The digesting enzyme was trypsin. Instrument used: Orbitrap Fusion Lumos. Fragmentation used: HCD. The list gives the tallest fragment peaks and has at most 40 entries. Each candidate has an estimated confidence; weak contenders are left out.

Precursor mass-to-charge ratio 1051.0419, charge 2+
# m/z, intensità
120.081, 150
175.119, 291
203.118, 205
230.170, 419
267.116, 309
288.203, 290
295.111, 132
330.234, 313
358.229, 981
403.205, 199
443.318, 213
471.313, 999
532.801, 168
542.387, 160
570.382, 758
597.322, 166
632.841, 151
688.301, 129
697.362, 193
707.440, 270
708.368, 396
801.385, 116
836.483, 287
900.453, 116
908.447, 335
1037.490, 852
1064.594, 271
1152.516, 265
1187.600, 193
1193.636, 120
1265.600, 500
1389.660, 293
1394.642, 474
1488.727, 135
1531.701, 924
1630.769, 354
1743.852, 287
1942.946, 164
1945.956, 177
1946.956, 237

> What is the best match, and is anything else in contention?
[+229.1629]-QLVHELDEAEYQEIR (99%)

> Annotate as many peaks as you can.
y1 (175.119); y2 (288.203); y5 (708.368); y7 (908.447); y8 (1037.490); y9 (1152.516); y10 (1265.600); y11 (1394.642); y12 (1531.701); y13 (1630.769); y14 (1743.852); b1 (358.229); b2 (471.313); b3 (570.382); b4 (707.440); b5 (836.483); b7 (1064.594); b7^2+ (532.801); b8 (1193.636); b8^2+ (597.322); b9^2+ (632.841); b10^2+ (697.362); a1 (330.234); a2 (443.318); a3 (542.387); tag ion (230.170)

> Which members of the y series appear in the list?
y1, y2, y5, y7, y8, y9, y10, y11, y12, y13 and y14.

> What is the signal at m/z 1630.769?
The signal at m/z 1630.769 is annotated y13: the last 13 residues (VHELDEAEYQEIR), charge 1+.